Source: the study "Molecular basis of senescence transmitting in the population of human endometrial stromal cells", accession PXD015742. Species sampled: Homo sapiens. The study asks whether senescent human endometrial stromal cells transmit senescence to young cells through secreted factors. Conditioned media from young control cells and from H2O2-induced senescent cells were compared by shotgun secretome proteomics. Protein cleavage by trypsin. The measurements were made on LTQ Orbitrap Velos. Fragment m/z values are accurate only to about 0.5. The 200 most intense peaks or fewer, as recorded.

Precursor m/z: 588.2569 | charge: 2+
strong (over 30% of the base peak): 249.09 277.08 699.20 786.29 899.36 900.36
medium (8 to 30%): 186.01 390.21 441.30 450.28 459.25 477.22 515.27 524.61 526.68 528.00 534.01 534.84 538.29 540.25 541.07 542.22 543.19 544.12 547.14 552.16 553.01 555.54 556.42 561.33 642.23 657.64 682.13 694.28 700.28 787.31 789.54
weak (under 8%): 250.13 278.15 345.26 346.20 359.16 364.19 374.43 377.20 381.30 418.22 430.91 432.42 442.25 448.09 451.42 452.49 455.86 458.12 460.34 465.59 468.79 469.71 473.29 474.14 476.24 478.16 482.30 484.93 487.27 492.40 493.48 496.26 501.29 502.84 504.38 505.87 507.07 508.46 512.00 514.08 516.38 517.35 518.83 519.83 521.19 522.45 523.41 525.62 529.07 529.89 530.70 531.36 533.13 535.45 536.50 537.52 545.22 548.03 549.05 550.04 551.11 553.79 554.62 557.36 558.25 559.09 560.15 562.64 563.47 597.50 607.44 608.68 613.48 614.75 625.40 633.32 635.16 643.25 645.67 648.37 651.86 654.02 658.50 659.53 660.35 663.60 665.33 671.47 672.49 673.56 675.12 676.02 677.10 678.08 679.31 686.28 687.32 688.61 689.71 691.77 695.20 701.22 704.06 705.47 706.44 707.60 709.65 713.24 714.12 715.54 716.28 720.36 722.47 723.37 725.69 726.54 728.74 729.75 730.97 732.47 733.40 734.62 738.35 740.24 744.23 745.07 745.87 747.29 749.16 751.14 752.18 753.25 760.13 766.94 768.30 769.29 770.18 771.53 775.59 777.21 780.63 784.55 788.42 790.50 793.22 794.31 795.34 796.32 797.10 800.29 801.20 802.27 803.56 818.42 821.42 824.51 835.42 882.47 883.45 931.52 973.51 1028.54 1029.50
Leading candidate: FELSGC[Carbamidomethyl]TSM[Oxidation]K [very strong, 99%]
Mods: carbamidomethylation on C6 and oxidation on M9
Molecular formula: C48H78N12O18S2
Theoretical neutral mass: 1174.4998 Da
Precursor mass error: -0.5 ppm
Explained intensity: 36%
Cleavages seen: 6 of 9
Observed mass: 1174.499 Da
Fragment annotation: a2 at 249.09, b2 at 277.08, b3 at 390.21, y8-18^2 at 441.30, y8^2 at 450.28, b4-18 at 459.25, b4 at 477.22, b4+i at 478.16, y4 at 482.30, y5 at 642.23, y5+i at 643.25, b6 at 694.28, b6+i at 695.20, y6 at 699.20, y6+i at 700.28, y7 at 786.29, y7+i at 787.31, b7 at 795.34, b7+i at 796.32, y8 at 899.36, y8+i at 900.36